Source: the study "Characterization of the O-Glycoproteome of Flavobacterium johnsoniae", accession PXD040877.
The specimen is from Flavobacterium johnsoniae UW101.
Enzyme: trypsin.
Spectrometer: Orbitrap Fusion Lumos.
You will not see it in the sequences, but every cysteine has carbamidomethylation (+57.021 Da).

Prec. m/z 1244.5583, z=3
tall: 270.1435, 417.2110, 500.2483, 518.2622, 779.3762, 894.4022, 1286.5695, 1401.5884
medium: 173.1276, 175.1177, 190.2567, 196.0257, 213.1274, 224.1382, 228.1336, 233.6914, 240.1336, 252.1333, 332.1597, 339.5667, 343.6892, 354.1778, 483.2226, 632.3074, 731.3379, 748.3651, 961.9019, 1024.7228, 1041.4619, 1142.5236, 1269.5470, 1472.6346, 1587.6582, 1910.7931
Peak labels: 175.1177 -> y1, 632.3074 -> y6, 779.3762 -> y7, 894.4022 -> y8, 1041.4619 -> y9, 1142.5236 -> y10, 1286.5695 -> y12, 1401.5884 -> y13, 1472.6346 -> y14, 270.1435 -> b2, 417.2110 -> b3, 518.2622 -> b4, 1269.5470 -> y12-NH3, 252.1333 -> b2-H2O, 500.2483 -> b4-H2O, 748.3651 -> b6-H2O, 228.1336 -> int VQ
Candidate: (+42.01)-LNFTFTVQKPEYDNFTGTNADGSTFDFNGNTAR
Chance of being right: 0.35
Other possibilities: another sequence or form (prob. 0.65)